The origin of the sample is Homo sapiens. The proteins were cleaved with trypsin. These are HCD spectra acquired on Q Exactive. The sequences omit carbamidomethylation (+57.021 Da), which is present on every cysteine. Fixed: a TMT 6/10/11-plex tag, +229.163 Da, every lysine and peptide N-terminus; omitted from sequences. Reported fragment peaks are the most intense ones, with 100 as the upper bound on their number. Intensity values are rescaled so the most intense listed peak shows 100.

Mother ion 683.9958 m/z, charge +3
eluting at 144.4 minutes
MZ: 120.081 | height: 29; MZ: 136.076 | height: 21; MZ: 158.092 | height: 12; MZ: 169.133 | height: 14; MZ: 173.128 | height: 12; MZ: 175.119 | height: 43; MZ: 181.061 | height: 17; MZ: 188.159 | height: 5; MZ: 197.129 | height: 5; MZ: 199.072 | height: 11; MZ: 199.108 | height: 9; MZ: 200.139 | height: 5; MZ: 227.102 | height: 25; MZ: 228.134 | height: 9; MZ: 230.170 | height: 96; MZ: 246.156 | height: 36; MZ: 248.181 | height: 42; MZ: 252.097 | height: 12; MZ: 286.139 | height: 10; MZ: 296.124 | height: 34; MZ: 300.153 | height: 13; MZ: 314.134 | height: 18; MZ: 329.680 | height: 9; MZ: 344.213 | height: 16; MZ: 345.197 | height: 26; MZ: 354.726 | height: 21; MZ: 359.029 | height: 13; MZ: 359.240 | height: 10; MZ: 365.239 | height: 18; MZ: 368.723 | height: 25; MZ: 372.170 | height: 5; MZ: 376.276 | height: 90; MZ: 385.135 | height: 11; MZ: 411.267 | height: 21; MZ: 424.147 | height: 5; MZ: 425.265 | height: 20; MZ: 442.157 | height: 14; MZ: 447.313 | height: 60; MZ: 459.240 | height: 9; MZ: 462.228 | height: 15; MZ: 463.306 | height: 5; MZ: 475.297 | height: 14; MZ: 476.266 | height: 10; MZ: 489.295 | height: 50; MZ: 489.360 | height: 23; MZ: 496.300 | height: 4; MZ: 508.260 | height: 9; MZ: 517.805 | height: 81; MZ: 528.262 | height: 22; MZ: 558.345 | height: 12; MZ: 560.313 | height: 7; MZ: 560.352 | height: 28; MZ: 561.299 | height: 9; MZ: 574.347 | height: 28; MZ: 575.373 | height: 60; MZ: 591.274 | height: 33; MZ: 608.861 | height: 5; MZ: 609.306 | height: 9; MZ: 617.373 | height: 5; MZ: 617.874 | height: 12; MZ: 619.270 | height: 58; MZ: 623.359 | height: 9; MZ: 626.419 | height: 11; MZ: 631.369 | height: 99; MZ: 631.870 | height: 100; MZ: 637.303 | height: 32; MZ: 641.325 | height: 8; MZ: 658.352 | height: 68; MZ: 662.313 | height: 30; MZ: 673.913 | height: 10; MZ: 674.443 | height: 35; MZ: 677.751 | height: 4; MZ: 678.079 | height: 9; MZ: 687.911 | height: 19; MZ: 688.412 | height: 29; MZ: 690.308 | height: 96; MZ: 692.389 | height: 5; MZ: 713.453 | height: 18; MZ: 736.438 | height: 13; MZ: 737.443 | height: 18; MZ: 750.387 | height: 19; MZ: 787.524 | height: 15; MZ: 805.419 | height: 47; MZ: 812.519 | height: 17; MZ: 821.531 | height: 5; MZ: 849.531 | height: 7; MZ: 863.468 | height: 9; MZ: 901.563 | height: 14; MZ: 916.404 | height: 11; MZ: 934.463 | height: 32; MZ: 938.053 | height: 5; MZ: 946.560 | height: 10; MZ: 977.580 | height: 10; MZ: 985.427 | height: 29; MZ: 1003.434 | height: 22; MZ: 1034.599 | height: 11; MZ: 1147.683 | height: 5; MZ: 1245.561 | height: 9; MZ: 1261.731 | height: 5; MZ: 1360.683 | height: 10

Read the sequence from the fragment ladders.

The neutral mass of the precursor (m/z 683.9958, 3+) is 2048.966 Da.

y ladder as read from the C-terminus, with water plus a proton (19.018) as the base:
y1 175.119: +156.101 = R
y2 246.156: +71.037 = A
y4 462.228: +216.072 = a gap that could be D + T, or E + S
y5 561.299: +99.071 = V
y6 658.352: +97.053 = P
y7 805.419: +147.067 = F
y8 934.463: +129.044 = E
y? 1360.683: +426.220 = a gap of unknown composition
Intact peptide (MH+) less the final y ion: 689.29 = a gap of unknown composition

Starting from a proton (1.007), the b series reads from the N-terminus:
b1 345.197: +344.190 = D with the terminal +229.16
b2 459.240: +114.043 = N
b3 619.270: +160.030 = C(+57.02)
b4 690.308: +71.038 = A
b6 916.404: +226.096 = a gap that could be E + P
b7 1003.434: +87.030 = S
b9 1245.561: +242.127 = a gap that could be E + L/I

b 1003.434 plus y 934.463 differs from the neutral mass plus two protons by 113.08 = L/I

Combined: DNCA{226.096}SLEFPV{216.072}AR. These steps give only the mass of each gap. I and L are not distinguished.

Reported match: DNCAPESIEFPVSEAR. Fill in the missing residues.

Gap 226.096 -> PE (226.095)
Gap 216.072 -> SE (216.075)
Whole peptide: calculated 2048.968 Da, measured 2048.966.

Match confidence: 0.99
Matched peaks: 120.081 is immonium F, 158.092 is y1-NH3, 175.119 is y1, 230.170 is tag ion, 246.156 is y2, 296.124 is int(PES-H2O), 314.134 is int(PES), 329.680 is y6 2+, 345.197 is b1, 459.240 is b2, 462.228 is y4, 561.299 is y5, 591.274 is a3, 619.270 is b3, 641.325 is y6-NH3, 658.352 is y6, 662.313 is a4, 690.308 is b4, 805.419 is y7, 916.404 is b6, 934.463 is y8, 985.427 is b7-H2O, 1003.434 is b7, 1245.561 is b9, 1360.683 is y12